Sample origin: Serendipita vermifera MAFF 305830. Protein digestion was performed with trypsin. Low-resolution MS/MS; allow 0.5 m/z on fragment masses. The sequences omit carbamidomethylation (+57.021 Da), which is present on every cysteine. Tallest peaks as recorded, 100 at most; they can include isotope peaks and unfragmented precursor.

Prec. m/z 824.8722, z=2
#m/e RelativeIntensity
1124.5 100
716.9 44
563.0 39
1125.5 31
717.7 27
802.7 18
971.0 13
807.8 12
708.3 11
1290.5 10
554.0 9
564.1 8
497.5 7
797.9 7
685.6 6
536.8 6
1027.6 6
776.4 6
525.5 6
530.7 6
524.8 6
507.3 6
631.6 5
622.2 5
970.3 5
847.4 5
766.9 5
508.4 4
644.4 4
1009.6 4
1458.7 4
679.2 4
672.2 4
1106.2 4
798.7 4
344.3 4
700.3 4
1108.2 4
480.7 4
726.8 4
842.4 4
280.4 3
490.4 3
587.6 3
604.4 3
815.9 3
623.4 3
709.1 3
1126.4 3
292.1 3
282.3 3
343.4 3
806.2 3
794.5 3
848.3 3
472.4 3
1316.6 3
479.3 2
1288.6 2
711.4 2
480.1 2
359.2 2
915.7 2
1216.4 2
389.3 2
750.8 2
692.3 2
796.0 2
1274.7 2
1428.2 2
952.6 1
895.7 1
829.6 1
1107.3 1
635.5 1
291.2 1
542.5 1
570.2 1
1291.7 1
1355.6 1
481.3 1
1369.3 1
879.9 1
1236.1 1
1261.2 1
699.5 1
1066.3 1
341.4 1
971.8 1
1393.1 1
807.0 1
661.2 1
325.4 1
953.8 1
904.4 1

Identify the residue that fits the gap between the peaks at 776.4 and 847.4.
For a gap of 71.0, the match is alanine (A), with residue mass 71.0.

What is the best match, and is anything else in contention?
- TDGNHPGPAGTNGNPSR (99%)

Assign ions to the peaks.
1124.5 y12, 716.9 y15 2+, 563.0 y12 2+, 1125.5 y12 13C, 802.7 y8, 1290.5 b14, 554.0 y12-H2O 2+, 1027.6 y11, 776.4 b8, 507.3 b5-H2O, 622.2 b6, 847.4 b9, 644.4 y6, 1009.6 y11-H2O, 604.4 b6-H2O, 815.9 p-H2O 2+, 848.3 b9 13C, 359.2 y3

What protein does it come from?
Glycoside hydrolase family 16 protein (M408DRAFT_75317, A0A0C2WEJ9), residues 332 to 348.